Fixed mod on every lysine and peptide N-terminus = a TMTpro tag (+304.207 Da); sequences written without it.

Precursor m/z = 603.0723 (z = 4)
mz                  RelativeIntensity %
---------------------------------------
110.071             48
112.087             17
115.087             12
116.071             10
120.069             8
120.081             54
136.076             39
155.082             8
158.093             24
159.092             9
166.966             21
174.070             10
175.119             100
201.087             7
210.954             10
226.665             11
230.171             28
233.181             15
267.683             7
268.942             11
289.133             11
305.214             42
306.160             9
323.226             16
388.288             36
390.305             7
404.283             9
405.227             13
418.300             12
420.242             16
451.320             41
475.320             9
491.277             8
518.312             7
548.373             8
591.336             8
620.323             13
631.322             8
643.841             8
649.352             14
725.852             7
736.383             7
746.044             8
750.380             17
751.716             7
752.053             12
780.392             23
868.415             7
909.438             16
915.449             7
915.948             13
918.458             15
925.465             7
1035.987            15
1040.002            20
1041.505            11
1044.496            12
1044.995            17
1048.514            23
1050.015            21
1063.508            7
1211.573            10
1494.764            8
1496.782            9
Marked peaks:
mz,ion
175.119,y1 +R
306.160,y2 +M
405.227,y3 +V
518.312,y4 +I
649.352,y5 +M
780.392,y6 +M
909.438,y7 +E
420.242,b1 +D
491.277,b2 +A
620.323,b3 +E
591.336,b5^2 +EK
631.322,b10^3
158.093,y1-NH3
289.133,y2-NH3
1048.514,y8-NH3
1211.573,y9-NH3
112.087,imm(R-NH3)
136.076,imm(Y)
305.214,cleaved tag
Proposed peptide: DAEEKYREMMIVMR
Est. probability: 99%
Alternative assignments: none
Modifications: only the fixed ones; Chemical formula: C91[13C]14H175N23[15N]4O30S3; Precursor mass error: +3.7 ppm; Matched intensity: 38%; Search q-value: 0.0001; Source protein: DNA repair protein RAD50 (RAD50, Q92878); Protein positions: 1099-1112; Taxon: Homo sapiens; Neutral mass: 2408.260 Da

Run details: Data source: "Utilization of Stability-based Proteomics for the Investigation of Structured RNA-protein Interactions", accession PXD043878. The material is from Homo sapiens. Conditions of this sample: strain: LNCaP; material: nuclear lysate. Digest: trypsin. The measurements used Orbitrap Exploris 480 as the mass spectrometer and HCD for fragmentation.